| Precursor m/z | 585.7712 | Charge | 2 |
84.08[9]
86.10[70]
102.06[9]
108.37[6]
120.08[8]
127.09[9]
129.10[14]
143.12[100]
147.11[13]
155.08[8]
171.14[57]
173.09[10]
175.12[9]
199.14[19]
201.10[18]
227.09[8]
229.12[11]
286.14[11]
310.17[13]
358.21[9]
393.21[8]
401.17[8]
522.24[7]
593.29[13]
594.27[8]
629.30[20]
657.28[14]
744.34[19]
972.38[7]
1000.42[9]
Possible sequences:
1. GIDDIAEM(+15.99)YK	0.99
PTMs: oxidation on M8
Calculated monoisotopic mass: 1169.5274 Da
Bond coverage: 6 of 9
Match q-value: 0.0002
Protein's organism: Streptococcus pneumoniae
Fragment ions:
mz,ion
143.12,a2
86.10,imm(L/I)
129.10,y1-18
657.28,y5
310.17,y2
593.29,y5-64
147.11,y1
229.12,int(ID)
286.14,b3
84.08,imm(K-17)
1000.42,y8
102.06,imm(E)
393.21,y3-64
401.17,b4

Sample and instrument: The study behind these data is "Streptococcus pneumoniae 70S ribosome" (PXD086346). Derived from Streptococcus pneumoniae TIGR4. Sample conditions: strain: TIGR4; material: purified 70S ribosome; extract: in-gel trypsin digest, three gel slices. Proteins were proteolysed with trypsin. The mass spectrometer was Q Exactive HF.